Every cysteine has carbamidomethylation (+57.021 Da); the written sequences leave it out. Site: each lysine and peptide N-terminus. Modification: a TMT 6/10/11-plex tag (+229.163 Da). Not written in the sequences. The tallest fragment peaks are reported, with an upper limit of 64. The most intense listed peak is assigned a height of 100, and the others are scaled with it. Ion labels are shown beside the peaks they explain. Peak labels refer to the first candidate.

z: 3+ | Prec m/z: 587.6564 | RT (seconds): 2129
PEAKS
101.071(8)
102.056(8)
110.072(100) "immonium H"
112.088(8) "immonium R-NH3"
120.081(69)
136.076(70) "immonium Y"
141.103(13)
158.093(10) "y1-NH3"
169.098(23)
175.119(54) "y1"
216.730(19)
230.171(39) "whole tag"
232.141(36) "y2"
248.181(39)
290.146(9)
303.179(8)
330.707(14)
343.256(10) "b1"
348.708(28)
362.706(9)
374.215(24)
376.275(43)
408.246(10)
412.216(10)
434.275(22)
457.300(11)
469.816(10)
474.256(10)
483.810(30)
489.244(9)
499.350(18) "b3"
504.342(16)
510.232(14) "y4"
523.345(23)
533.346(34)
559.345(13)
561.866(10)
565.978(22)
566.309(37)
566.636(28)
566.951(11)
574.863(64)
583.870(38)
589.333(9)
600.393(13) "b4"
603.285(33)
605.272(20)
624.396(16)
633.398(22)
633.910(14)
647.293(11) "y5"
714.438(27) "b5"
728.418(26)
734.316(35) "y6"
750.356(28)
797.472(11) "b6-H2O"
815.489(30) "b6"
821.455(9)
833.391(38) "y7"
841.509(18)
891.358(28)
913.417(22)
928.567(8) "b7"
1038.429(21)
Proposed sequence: LGVTNTIVSHYDGR
Probability: 99%
Modified residues: only the fixed ones
Molecular formula: C74[13C]4H126N21[15N]O24
Error: +3.1 ppm
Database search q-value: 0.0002
From protein: Nucleolar protein 1 (Nop2, D4ACW1)
Protein positions: 416-429
Organism: Rattus norvegicus
Observed mass: 1759.947 Da
Order not fixed by the main ion series: G2-V3, Y11-D12

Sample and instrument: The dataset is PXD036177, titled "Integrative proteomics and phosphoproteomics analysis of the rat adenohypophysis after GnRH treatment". Species of origin: Rattus norvegicus. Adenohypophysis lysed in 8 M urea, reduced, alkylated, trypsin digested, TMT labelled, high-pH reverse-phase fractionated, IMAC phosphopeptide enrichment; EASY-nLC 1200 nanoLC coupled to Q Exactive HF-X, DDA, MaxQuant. Conditions of this sample: material: adenohypophysis; multiplexed conditions: negative control and GnRH (gonadorelin) treated. Protease used: trypsin. The peptide ions were fragmented by HCD.